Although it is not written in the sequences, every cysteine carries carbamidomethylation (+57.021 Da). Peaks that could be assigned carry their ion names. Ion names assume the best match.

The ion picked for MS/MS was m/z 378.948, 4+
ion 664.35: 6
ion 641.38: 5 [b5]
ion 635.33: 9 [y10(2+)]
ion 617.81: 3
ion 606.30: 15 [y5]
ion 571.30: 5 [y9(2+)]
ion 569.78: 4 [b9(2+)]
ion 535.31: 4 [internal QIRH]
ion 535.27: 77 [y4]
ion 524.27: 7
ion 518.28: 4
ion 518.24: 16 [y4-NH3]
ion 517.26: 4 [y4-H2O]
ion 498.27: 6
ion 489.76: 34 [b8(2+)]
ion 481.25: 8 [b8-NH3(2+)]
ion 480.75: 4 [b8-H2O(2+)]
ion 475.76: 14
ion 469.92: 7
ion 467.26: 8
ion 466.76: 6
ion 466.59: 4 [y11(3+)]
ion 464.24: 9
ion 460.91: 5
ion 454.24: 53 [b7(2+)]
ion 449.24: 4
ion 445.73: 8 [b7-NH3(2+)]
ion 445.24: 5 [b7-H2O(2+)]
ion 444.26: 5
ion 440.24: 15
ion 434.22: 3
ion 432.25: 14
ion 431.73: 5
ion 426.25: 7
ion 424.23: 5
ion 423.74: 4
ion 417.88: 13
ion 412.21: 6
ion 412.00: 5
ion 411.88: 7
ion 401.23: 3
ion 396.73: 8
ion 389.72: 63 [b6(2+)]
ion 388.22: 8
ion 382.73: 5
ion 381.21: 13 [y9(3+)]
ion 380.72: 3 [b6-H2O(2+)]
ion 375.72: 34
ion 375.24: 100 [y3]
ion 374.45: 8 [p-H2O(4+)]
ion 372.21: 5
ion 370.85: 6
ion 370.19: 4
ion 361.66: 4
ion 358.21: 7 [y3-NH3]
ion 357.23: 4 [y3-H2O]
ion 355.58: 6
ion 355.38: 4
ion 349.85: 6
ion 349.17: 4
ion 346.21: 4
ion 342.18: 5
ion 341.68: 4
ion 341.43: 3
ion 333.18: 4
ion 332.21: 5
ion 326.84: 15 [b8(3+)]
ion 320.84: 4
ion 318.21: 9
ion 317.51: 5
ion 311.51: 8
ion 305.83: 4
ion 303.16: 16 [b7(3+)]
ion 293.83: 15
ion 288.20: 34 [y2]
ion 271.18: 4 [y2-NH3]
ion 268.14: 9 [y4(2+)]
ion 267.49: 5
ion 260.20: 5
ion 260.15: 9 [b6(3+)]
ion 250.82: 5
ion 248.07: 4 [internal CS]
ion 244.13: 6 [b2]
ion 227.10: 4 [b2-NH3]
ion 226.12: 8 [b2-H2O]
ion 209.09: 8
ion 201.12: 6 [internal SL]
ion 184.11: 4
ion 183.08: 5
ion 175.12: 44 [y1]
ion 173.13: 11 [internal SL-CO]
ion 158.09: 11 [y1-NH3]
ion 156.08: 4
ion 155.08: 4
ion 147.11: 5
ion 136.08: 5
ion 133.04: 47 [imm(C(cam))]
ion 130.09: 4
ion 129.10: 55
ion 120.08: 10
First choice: DKQIRHEACSLR (confident, 99%)
Explained intensity: 60% | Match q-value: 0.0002 | From protein: ATPase family AAA domain-containing protein 2-like isoform X1 (LOC113497829, A0A7E5VYJ1) | Position in protein: 1026-1037 | Species: Trichoplusia ni | Observed mass: 1511.763 Da | Order not shown by the fragments: I4-R5

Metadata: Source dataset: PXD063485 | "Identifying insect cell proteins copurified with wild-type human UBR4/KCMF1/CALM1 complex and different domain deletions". Organism of origin: Trichoplusia ni. Sample conditions: strain: High Five cells; material: purified recombinant human UBR4/KCMF1/CALM1 complex with copurified insect proteins; extract: HisTrap affinity and size-exclusion purification. The protease here was Asp-N. Instrument: Orbitrap Exploris 480 (fragmentation by HCD).